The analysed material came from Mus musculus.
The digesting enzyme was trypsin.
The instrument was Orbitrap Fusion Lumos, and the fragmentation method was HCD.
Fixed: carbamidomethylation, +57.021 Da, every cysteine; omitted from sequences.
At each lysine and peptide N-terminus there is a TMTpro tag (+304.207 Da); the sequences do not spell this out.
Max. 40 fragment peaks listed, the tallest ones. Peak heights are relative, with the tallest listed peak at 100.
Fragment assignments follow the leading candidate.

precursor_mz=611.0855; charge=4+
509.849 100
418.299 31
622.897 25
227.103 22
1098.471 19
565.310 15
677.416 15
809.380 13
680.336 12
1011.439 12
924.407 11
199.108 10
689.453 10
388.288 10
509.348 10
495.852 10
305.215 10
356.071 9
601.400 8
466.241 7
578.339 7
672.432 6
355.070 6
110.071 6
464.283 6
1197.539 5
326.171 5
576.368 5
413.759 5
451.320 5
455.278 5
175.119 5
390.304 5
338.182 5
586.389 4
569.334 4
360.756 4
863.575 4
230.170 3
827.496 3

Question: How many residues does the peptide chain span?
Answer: Residue count: 16.

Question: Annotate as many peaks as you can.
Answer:
mz,ion
175.119,y1
199.108,internal PE-CO
227.103,internal PE
305.215,whole tag
326.171,internal PEV
338.182,y2
390.304,a1
418.299,b1
466.241,y3
509.849,b4(2+)
565.310,y4
586.389,b3
601.400,internal PAK
622.897,b6(2+)
672.432,b7(2+)
680.336,y5
809.380,y6
827.496,internal PAKPE
924.407,y7
1011.439,y8
1098.471,y9
1197.539,y10

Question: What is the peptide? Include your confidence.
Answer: LPAKPEVSSDEDVQYR
Certainty: 0.99

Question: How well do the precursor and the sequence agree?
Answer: Using the theoretical m/z of 611.0847, one obtains an error of +1.4 ppm.

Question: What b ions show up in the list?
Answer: b1, b3, b4, b6 and b7.

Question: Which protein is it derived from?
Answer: Trifunctional enzyme subunit alpha, mitochondrial (Hadha, Q8BMS1), residues 661 to 676.